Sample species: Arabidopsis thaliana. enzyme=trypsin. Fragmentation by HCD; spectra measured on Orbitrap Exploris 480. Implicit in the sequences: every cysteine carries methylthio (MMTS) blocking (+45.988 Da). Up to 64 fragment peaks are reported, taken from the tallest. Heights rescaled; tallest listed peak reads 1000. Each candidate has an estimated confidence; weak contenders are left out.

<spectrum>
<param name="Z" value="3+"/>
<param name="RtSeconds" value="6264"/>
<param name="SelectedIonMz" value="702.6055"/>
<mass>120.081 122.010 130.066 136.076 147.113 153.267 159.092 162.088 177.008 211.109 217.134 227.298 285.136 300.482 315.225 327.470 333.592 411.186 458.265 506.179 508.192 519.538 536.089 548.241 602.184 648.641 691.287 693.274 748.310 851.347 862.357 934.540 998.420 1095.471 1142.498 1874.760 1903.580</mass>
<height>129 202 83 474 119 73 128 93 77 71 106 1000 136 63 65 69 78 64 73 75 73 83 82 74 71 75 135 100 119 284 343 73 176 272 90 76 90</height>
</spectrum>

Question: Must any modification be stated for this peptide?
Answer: No.

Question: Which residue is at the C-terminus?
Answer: Lysine (K).

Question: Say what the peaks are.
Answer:
147.11: y1 +K
693.27: y5
851.35: y7 +GT
998.42: y8 +F
1095.47: y9 +P
548.24: y9++
285.14: b2 +HF
691.29: b6
748.31: b7 +G
862.36: b8 +N
506.18: b9++ +C
120.08: imm. F
136.08: imm. Y

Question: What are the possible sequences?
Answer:
1. HFSFGDGNCPFGTSCFYK (0.99)

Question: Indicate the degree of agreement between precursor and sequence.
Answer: The theoretical m/z is 702.6053, which gives an error of +0.3 ppm.